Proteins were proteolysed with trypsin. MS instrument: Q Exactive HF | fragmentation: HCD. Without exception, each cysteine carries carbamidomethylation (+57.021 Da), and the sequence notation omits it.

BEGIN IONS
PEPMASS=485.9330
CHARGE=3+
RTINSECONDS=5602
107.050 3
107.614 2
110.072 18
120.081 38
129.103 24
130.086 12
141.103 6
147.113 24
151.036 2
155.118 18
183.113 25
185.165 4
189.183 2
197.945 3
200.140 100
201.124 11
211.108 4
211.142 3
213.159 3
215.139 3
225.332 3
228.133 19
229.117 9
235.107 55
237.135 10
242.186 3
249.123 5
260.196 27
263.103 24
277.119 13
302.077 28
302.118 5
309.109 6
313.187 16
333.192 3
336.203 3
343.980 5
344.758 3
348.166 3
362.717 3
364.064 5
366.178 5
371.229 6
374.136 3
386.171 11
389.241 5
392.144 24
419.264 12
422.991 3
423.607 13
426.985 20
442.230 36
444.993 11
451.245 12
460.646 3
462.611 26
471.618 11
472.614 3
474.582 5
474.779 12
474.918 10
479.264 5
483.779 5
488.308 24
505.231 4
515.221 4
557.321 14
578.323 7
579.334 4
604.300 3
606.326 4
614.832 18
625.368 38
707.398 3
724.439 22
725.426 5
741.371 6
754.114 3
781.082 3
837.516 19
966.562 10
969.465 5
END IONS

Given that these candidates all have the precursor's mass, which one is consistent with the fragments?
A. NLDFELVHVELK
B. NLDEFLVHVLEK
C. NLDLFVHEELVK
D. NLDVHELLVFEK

Choice A (NLDFELVHVELK).

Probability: 0.99
Peak labels: 147.113 is y1, 260.196 is y2, 389.241 is y3, 488.308 is y4, 625.368 is y5, 313.187 is y5^2, 724.439 is y6, 362.717 is y6^2, 837.516 is y7, 419.264 is y7^2, 966.562 is y8, 483.779 is y8^2, 557.321 is y9^2, 614.832 is y10^2, 228.133 is b2, 129.103 is y1-H2O, 130.086 is y1-NH3, 242.186 is y2-H2O, 371.229 is y3-H2O, 707.398 is y6-NH3, 474.779 is y8-H2O^2, 606.326 is y10-NH3^2, 211.108 is b2-NH3, 200.140 is a2, 185.165 is LV-CO internal, 201.124 is LD-CO internal, 213.159 is LV internal, 229.117 is LD internal, 235.107 is DF-CO internal, 237.135 is VH internal, 249.123 is FE-CO internal, 263.103 is DF internal, 277.119 is FE internal, 336.203 is VHV internal, 348.166 is HVE-H2O internal, 366.178 is HVE internal, 374.136 is DFE-H2O internal, 392.144 is DFE internal, 479.264 is ELVH internal, 505.231 is LDFE internal, 110.072 is imm. H, 120.081 is imm. F